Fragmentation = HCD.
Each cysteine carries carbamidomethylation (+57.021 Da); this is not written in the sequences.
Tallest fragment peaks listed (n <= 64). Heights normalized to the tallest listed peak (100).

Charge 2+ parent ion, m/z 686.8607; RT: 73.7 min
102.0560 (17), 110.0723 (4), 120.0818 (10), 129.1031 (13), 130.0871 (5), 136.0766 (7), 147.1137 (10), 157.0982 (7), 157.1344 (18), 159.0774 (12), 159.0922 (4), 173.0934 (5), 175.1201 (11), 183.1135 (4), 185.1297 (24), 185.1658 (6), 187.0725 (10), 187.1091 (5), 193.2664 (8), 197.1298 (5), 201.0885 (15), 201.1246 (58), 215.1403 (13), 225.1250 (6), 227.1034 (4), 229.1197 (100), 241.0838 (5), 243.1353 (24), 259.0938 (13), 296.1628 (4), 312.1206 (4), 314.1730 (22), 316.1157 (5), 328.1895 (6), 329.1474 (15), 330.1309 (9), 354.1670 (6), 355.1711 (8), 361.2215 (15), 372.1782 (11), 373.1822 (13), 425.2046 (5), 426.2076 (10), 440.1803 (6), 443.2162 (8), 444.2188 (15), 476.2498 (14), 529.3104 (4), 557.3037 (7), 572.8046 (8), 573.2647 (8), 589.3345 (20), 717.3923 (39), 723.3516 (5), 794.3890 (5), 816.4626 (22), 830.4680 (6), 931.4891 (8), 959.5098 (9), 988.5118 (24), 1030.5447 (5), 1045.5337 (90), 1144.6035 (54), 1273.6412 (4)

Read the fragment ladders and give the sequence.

Precursor at m/z 686.8607 and 2+, hence neutral mass 1371.707 Da.

y fragments, read from the C-terminus, starting with one water and one proton (19.018):
y1 175.1201: +156.1023 = R
y3 361.2215: +186.1014 = a mass that would fit S + V
y4 476.2498: +115.0283 = D
y5 589.3345: +113.0847 = L/I
y6 717.3923: +128.0578 = Q
y7 816.4626: +99.0703 = V
y8 931.4891: +115.0265 = D
y9 988.5118: +57.0227 = G
y10 1045.5337: +57.0219 = G
y11 1144.6035: +99.0698 = V
y12 1273.6412: +129.0377 = E
From the last y ion to the whole peptide (MH+): 99.07 = V

With a proton (1.007) as the starting point, the b ladder from the N-terminus reads:
b2 229.1197: +228.1124 = a mass that would fit D + L/I, or E + V, or M + P
b3 328.1895: +99.0698 = V

From these steps alone: VEVGGDVQLD[186.1014]R. L stands for leucine or isoleucine, which have the same mass.

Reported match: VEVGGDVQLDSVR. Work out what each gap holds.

SV accounts for the 186.1014 gap (calc. 186.100).
Calculated mass 1371.699 Da; observed 1371.707 Da.

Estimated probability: 99%
Peaks accounted for:
mz,ion
175.12,y1
361.22,y3
476.25,y4
589.33,y5
717.39,y6
816.46,y7
931.49,y8
988.51,y9
1045.53,y10
1144.60,y11
572.80,y11 2+
1273.64,y12
229.12,b2
328.19,b3
201.12,a2
129.10,internal VG-CO
157.10,internal VG
187.11,internal SV
329.15,internal VGGD
102.06,immonium E